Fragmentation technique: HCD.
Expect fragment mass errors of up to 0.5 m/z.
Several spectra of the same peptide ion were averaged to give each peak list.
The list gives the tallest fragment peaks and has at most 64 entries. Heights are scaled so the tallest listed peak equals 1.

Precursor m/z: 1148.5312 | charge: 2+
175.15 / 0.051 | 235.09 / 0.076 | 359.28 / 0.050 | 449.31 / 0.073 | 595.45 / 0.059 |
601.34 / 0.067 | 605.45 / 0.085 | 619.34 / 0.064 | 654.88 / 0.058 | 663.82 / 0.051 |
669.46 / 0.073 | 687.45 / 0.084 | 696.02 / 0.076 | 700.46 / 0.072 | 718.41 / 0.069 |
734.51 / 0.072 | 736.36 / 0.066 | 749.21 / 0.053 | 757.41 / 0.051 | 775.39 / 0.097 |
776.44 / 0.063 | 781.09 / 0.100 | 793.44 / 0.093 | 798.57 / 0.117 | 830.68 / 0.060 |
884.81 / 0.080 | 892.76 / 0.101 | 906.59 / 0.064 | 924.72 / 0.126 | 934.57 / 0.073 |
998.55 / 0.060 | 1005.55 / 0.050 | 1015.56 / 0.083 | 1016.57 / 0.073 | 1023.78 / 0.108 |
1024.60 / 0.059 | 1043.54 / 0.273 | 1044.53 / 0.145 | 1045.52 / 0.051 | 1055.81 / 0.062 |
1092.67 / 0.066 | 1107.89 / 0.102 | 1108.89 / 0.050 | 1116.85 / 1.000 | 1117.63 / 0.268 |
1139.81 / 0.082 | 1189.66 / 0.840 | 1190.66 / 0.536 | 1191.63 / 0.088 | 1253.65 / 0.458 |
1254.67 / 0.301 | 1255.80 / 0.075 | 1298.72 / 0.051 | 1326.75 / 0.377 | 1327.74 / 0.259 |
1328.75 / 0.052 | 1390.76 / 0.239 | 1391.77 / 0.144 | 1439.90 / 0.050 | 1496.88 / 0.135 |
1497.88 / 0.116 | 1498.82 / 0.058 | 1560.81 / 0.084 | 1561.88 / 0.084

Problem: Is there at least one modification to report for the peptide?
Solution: Yes. The peptide carries the following: oxidation on M20.

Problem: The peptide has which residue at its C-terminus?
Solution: Residue: arginine (R).

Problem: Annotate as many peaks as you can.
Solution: 175.15 = y1 +R | 669.46 = y5 | 798.57 = y6 +E | 998.55 = y8 +AE | 1253.65 = y11 +PSA | 1390.76 = y12 +H | 696.02 = y12++ | 1560.81 = y14 +GI | 781.09 = y14++ | 830.68 = y15++ +V | 924.72 = y17++ +ST | 1055.81 = y19++ +FD | 449.31 = b4 | 736.36 = b7 +STV | 793.44 = b8 +G | 906.59 = b9 +I | 1043.54 = b10 +H | 1298.72 = b13 +PSA | 619.34 = b6-H2O | 718.41 = b7-H2O | 775.39 = b8-H2O | 605.45 = b12-H2O++ | 1015.56 = a10 | 1139.81 = prec-H2O++ | 776.44 = b8-H2O isotope | 1044.53 = b10 isotope | 1254.67 = y11 isotope | 1391.77 = y12 isotope | 1561.88 = y14 isotope

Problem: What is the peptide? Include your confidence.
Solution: ADFDSTVGIHPSAAEEFVTM[Oxidation]R
Assignment confidence: high

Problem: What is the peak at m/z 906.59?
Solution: m/z 906.59, ion b9, the first 9 residues (ADFDSTVGI), charge 1+.

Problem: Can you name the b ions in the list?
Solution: b4, b7, b8, b9, b10 and b13.